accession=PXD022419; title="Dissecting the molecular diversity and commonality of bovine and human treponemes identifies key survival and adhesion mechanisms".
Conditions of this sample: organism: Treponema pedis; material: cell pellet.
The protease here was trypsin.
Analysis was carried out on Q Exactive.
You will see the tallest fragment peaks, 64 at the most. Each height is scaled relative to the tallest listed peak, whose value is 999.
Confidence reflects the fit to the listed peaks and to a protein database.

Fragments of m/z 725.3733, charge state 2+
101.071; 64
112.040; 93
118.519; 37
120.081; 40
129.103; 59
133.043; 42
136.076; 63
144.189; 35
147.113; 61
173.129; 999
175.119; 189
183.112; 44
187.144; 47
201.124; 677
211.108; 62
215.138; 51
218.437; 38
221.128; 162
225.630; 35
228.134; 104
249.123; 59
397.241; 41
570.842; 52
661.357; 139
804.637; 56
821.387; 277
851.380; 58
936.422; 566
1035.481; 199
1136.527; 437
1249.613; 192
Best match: TVLTVDC(cam)GTQSLR
Estimated probability: 0.99
Molecular formula: C59H104N18O22S
Theoretical neutral mass: 1448.7293 Da
Share of listed intensity explained: 80%
Source protein: Carbohydrate kinase (TPE_1020, S6A3F5)
Residues: 3-15
Measured neutral mass: 1448.732 Da
Residues whose order the peaks leave open: T1-V2, G8-L12
Labelled peaks:
101.071,Imm-Q
133.043,Imm-C(cam)
173.129,a2+
175.119,y1+
183.112,b2-H2O+
187.144,internal LT-CO
201.124,b2+
215.138,internal LT
397.241,b4-H2O+
661.357,y6+
821.387,y7+
936.422,y8+
1035.481,y9+
1136.527,y10+
1249.613,y11+